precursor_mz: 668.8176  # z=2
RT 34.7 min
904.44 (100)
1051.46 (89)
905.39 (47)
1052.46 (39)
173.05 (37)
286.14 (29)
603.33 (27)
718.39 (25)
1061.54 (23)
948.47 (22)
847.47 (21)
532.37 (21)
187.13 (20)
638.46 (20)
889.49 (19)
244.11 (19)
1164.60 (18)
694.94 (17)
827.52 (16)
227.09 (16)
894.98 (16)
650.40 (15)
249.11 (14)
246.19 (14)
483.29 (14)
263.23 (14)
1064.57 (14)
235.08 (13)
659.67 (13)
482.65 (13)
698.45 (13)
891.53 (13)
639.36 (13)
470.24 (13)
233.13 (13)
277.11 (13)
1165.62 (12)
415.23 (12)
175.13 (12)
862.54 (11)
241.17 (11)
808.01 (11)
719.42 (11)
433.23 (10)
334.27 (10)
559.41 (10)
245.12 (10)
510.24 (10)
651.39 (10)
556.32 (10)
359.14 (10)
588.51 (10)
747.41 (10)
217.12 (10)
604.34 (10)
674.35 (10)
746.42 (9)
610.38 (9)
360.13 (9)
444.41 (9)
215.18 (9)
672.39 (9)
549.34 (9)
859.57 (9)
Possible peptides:
* TALFGEDANWGR (0.99)
Modified residues: none | Matched intensity: 47% | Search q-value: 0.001 | Measured neutral mass: 1335.621 Da | Order not shown by the fragments: T1-A2, N9-G11
Peak labels: 175.13 y1; 532.37 y4; 603.33 y5; 718.39 y6; 847.47 y7; 904.44 y8; 1051.46 y9; 1164.60 y10; 173.05 b2; 286.14 b3; 433.23 b4; 215.18 y2-17; 415.23 b4-18 or y7-18(2+); 604.34 y5 iso1; 719.42 y6 iso1; 905.39 y8 iso1; 1052.46 y9 iso1; 1165.62 y10 iso1

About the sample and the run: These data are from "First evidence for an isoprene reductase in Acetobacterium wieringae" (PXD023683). Cleavage enzyme: trypsin. The spectra come from Orbitrap Fusion Lumos, and fragmentation was by HCD. Fragment masses are of low resolution, good to about 0.5 m/z.